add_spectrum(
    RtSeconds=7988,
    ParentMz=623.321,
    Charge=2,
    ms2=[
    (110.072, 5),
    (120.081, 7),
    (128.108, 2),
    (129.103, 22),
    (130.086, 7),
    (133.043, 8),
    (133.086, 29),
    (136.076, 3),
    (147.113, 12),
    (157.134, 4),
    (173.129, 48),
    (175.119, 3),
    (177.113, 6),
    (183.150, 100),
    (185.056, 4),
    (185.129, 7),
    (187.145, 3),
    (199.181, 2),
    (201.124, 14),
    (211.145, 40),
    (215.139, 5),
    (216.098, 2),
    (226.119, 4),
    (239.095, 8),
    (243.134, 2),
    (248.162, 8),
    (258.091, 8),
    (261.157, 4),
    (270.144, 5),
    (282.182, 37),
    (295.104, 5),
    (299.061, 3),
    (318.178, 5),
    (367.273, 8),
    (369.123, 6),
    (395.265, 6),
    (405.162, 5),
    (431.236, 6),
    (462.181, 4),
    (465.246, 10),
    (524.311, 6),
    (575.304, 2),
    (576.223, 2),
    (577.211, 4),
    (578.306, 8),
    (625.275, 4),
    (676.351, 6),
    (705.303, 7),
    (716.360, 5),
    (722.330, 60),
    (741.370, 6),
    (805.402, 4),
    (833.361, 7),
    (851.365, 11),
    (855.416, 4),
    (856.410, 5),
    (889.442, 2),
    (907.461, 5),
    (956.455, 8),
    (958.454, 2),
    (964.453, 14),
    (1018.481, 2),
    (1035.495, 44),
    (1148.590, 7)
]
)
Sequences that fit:
1) PIALEPC(cam)FGNK	0.99
Modifications: carbamidomethylation on C7; Formula: C56H88N14O16S; Theoretical neutral mass: 1244.6223 Da; Share of listed intensity explained: 67%; Cleavages seen: 10 of 10; Taxon: Homo sapiens; Residues whose order the peaks leave open: none
Peak identities: 120.081 (Imm-F), 129.103 (y1-H2O), 130.086 (y1-NH3), 133.043 (Imm-C(cam)), 147.113 (y1), 157.134 (internal-IA-CO), 183.150 (a2), 185.129 (internal-IA), 211.145 (b2), 215.139 (internal-LE-CO), 243.134 (internal-LE), 258.091 (internal-PC(cam)), 261.157 (y2), 282.182 (b3), 318.178 (y3), 367.273 (a4), 395.265 (b4), 405.162 (internal-PC(cam)F), 462.181 (internal-PC(cam)FG), 465.246 (y4), 524.311 (b5), 576.223 (internal-PC(cam)FGN), 625.275 (y5), 705.303 (y6-NH3), 722.330 (y6), 833.361 (y7-H2O), 851.365 (y7), 964.453 (y8), 1018.481 (y9-NH3), 1035.495 (y9), 1148.590 (y10)

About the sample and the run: The sample was sourced from Homo sapiens. Conditions of this sample: strain: HEK293T; material: cells; method: Q Exactive, data-dependent MS/MS. Cleavage enzyme: trypsin. Precursor fragmentation: HCD.